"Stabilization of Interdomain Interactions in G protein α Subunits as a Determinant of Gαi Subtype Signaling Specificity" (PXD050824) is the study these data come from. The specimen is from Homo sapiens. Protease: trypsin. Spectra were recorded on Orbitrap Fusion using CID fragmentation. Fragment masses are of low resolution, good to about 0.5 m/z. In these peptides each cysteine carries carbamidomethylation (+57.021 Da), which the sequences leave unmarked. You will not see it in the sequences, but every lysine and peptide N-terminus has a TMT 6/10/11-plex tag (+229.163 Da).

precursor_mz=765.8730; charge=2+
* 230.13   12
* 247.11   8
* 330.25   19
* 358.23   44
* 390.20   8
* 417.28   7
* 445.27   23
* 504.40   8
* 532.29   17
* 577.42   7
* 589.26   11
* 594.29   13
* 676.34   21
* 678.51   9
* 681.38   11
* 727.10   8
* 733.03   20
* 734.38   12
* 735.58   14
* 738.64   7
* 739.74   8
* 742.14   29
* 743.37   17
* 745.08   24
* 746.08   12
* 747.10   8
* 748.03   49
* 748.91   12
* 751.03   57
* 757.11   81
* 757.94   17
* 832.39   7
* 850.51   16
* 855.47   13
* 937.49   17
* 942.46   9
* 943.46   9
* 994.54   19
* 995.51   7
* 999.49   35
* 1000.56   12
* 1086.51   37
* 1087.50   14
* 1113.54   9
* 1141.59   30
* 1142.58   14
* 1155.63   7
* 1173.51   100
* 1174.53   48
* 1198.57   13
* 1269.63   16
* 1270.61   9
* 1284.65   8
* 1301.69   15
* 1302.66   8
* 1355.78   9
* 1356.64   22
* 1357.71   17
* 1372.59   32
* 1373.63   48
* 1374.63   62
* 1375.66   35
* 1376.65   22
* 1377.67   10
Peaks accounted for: 330.25 -> a1+, 358.23 -> b1+, 390.20 -> y4+, 417.28 -> a2+, 445.27 -> b2+, 504.40 -> a3+, 532.29 -> b3+, 577.42 -> y6-NH3+, 589.26 -> b4+, 594.29 -> y6+, 676.34 -> b5+, 681.38 -> y7+, 757.11 -> precursor-H2O++, 832.39 -> b7-H2O+, 850.51 -> b7+, 855.47 -> y9+, 937.49 -> b8+, 942.46 -> y10+, 994.54 -> b9+, 995.51 -> b9+ M+1, 999.49 -> y11+, 1000.56 -> y11+ M+1, 1086.51 -> y12+, 1087.50 -> y12+ M+1, 1113.54 -> a10+, 1141.59 -> b10+, 1142.58 -> b10+ M+1, 1155.63 -> y13-H2O+, 1173.51 -> y13+, 1174.53 -> y13+ M+1, 1198.57 -> b11+, 1269.63 -> b12+, 1270.61 -> b12+ M+1, 1356.64 -> b13+, 1357.71 -> b13+ M+1
Proposed peptide: QSSGSSSSGFGASR
P(correct): 99%
Formula: C58[13C]4H100N19[15N]O25
Monoisotopic mass: 1529.7273 Da
Precursor mass error: +2.7 ppm
Bonds covered: 12 of 13
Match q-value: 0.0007
Precursor neutral mass: 1529.731 Da
Stretches of unproven order: none